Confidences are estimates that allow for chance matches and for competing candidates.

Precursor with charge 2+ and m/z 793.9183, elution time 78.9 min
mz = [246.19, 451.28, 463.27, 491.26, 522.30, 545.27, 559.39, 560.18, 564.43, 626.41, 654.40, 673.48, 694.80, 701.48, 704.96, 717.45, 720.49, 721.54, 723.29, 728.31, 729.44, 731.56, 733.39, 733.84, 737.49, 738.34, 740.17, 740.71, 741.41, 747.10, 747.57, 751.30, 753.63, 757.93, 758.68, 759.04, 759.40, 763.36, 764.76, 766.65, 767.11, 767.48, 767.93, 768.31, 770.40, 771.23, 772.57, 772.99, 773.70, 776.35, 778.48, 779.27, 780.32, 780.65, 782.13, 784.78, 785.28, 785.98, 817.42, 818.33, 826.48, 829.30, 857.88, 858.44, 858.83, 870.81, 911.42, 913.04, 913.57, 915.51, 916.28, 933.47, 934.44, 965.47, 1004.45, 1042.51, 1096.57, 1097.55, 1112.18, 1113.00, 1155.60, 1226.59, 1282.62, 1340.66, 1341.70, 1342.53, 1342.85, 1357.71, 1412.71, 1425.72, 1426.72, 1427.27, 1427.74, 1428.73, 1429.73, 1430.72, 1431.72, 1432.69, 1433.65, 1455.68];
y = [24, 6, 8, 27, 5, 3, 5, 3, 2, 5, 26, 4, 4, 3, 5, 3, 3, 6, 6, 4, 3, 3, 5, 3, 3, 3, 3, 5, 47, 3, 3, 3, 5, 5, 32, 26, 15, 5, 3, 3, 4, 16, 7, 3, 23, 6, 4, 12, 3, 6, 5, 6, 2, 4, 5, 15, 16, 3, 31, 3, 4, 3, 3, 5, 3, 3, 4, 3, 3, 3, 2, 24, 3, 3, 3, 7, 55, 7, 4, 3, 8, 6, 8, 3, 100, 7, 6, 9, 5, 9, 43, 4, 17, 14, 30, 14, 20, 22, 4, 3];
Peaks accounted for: y2 at 246.19 | y5 at 545.27 | y7 at 770.40 | y8 at 933.47 | y9 at 1096.57 | b1 at 491.26 | b2 at 654.40 | b3 at 817.42 | b5 at 1042.51 | b6 at 1155.60 | b7 at 1226.59 | b8 at 1341.70 | b9 at 1412.71 | y8-H2O at 915.51 | a1 at 463.27 | a2 at 626.41 | prec-H2O^2 at 784.78 | y7 13C at 771.23 | b3 13C at 818.33 | y8 13C at 934.44 | y9 13C at 1097.55 | b8 13C at 1342.53
ID: [TMTpro]-WYYPQLADAR
Conf.: almost certain
Other contenders: -
Modified residues: a TMTpro tag on the N-terminus
Precursor mass error: +0.4 ppm
Bonds covered: 8 of 9
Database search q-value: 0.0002
Protein's organism: Streptomyces formicae
Residues whose order the peaks leave open: P4-Q5

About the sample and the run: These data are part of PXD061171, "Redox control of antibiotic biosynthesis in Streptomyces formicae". Sampled organism(s): Streptomyces formicae. Proteins were digested with trypsin. Data were collected with CID fragmentation on Orbitrap Eclipse. Fragment masses are of low resolution, good to about 0.5 m/z.